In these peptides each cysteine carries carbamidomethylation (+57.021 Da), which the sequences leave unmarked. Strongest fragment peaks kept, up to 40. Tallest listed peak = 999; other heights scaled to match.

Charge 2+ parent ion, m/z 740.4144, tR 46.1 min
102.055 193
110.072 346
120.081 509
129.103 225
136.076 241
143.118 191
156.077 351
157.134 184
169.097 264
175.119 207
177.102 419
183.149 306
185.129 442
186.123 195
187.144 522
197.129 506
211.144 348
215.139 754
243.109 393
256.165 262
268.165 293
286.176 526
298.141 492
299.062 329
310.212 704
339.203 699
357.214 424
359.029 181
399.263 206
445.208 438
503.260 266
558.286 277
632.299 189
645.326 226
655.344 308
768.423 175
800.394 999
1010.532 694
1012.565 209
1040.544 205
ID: LTIAAPLPAEFLSH - very high, 98%
PTMs: none; Molecular formula: C70H110N16O19; Theoretical neutral mass: 1478.8133 Da; Error: +0.6 ppm; Share of listed intensity explained: 76%; Bonds covered: 8 of 13
Identified fragments:
- y1, 156.077
- y2, 243.109
- y4, 503.260
- y5, 632.299
- y7, 800.394
- y9, 1010.532
- b2, 215.139
- b4, 399.263
- b2-H2O, 197.129
- b3-H2O, 310.212
- a2, 187.144
- int. IA-CO, 157.134
- int. AP, 169.097
- int. PL-CO, 183.149
- int. IA, 185.129
- int. PL, 211.144
- int. IAA, 256.165
- int. TIA-H2O, 268.165
- int. TIA, 286.176
- int. PAE, 298.141
- int. TIAA, 357.214
- int. PAEF, 445.208
- int. PAEFLS, 645.326
- int. PLPAEF, 655.344
- E immonium, 102.055
- H immonium, 110.072
- F immonium, 120.081

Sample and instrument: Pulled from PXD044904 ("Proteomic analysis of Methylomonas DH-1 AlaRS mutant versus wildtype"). Taxonomy: Methylomonas sp. Sample details: strain: DH-1; material: cells; medium: nitrate mineral salts medium with 20% methane. Proteins were proteolysed with trypsin. Setup: Q Exactive Plus, HCD.